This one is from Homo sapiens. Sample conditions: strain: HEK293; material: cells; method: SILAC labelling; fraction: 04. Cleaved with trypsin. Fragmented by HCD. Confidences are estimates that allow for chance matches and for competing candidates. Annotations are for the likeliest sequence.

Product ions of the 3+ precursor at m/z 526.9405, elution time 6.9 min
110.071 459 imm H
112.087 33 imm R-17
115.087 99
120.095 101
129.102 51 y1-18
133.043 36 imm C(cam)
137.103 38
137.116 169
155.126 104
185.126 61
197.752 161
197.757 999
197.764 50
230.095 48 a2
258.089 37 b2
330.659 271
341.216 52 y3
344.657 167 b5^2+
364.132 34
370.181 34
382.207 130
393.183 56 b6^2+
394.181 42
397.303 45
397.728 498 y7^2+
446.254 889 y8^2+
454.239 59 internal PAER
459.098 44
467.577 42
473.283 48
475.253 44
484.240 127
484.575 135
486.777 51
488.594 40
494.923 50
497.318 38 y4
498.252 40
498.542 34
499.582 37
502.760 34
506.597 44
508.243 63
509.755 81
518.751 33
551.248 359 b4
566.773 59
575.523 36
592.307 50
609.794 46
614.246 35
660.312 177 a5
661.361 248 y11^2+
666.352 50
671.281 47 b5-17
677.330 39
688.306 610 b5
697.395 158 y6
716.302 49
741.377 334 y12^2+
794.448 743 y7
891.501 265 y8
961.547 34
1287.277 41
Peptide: PC[Carbamidomethyl]HRHPPAERPPK, probability 99%
Formula: C68H107N25O17S | Calculated mass: 1577.7997 Da | Precursor mass error: -0.0 ppm | Cleavages seen: 8 of 12 | Taxon: Homo sapiens | Order not shown by the fragments: H3-R4, A8-E9, P11-K13